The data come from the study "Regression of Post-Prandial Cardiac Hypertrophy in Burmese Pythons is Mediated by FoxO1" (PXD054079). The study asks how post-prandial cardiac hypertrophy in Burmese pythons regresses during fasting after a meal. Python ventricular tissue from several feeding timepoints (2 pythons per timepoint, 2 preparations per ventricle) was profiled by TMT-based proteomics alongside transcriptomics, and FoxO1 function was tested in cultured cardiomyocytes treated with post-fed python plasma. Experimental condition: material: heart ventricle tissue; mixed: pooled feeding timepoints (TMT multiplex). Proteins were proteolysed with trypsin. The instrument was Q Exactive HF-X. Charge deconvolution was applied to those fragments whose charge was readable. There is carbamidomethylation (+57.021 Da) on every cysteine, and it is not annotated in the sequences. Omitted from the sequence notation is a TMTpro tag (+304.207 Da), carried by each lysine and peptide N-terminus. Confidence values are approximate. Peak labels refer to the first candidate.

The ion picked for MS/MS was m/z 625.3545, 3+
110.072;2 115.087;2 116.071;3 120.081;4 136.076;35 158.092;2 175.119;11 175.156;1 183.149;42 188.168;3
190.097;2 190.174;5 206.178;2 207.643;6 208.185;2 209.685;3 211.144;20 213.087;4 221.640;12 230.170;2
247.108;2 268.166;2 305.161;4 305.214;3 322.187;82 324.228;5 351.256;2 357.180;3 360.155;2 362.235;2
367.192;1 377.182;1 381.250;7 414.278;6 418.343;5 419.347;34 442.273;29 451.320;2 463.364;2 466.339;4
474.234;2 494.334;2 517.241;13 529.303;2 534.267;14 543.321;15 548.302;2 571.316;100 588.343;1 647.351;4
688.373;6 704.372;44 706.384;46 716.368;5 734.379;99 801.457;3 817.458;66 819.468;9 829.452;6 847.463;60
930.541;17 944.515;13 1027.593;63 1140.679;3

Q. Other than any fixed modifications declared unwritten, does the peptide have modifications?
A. No.

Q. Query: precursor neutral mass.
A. Taking the proton mass 1.00728 off the m/z and then multiplying by 3 gives 1873.042 Da.

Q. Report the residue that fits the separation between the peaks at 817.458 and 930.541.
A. That is a gap of 113.083, so it matches leucine or isoleucine (L/I) (residue mass 113.084).

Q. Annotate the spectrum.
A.
  175.119 y1
  322.187 y2
  534.267 y4
  647.351 y5
  704.372 y6
  817.458 y7
  930.541 y8
  1027.593 y9
  1140.679 y10
  442.273 b1
  221.640 b1++
  571.316 b2
  734.379 b3
  847.463 b4
  944.515 b5
  529.303 b6++
  158.092 y1-NH3
  305.161 y2-NH3
  517.241 y4-NH3
  716.368 b3-H2O
  829.452 b4-H2O
  414.278 a1
  543.321 a2
  706.384 a3
  819.468 a4
  183.149 LP-CO internal
  211.144 LP internal
  213.087 PD internal
  268.166 GLP internal
  324.228 LPI internal
  360.155 PDF internal
  381.250 PILG internal
  494.334 PILGL internal
  110.072 Imm-H
  120.081 Imm-F
  136.076 Imm-Y
  305.214 intact tag

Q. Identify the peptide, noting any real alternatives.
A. HEYLPILGLPDFR - confident

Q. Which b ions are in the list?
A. b1, b2, b3, b4, b5 and b6.

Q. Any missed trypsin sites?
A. None.

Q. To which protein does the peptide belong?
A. Aspartate aminotransferase (GOT1, A0A9F2N4W2), residues 71 to 83.

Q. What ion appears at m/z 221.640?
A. m/z 221.640 = b1++; the first residue (H), charge 2+.